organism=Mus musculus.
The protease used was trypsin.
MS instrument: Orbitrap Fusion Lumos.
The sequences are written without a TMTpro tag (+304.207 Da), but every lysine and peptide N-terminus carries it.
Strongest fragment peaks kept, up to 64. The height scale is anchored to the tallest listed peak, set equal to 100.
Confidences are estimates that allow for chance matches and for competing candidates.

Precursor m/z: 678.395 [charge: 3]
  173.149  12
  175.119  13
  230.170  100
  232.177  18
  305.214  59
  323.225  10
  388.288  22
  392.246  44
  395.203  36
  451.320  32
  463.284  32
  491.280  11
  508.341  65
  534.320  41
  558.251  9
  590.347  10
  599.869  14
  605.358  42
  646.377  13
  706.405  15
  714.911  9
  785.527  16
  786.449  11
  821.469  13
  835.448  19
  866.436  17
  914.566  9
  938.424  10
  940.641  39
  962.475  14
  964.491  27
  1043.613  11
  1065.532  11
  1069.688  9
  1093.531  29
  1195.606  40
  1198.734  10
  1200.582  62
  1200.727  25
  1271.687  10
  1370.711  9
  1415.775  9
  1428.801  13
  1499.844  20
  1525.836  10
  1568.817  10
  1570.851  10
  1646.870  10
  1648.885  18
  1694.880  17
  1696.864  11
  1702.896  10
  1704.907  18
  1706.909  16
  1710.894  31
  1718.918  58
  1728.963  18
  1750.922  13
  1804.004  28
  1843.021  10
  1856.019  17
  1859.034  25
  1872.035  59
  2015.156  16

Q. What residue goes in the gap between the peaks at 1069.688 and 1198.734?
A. Gap 129.046: glutamate (E), residue mass 129.043.

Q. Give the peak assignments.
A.
| m/z | ion |
|---|---|
| 508.341 | y2 |
| 305.214 | intact tag |
| 392.246 | b1 |
| 605.358 | b4 |
| 534.320 | b3 |
| 940.641 | y3 |
| 463.284 | b2 |
| 451.320 | y1 |
| 1093.531 | b8 |
| 964.491 | b7 |
| 1499.844 | y8 |
| 835.448 | b6 |
| 706.405 | b5 |
| 599.869 | y5 2+ |
| 821.469 | y10 2+ |
| 1065.532 | a8 |
| 1198.734 | y5 |
| 1525.836 | b9 |
| 714.911 | y7 2+ |
| 1069.688 | y4 |

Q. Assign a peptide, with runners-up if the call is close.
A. SAAATEEEKGK [99%]

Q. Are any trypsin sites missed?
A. Total missed: 1 (after K9).

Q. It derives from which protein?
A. ATP-dependent RNA helicase DHX29 (Dhx29, Q6PGC1), residues 345 to 355.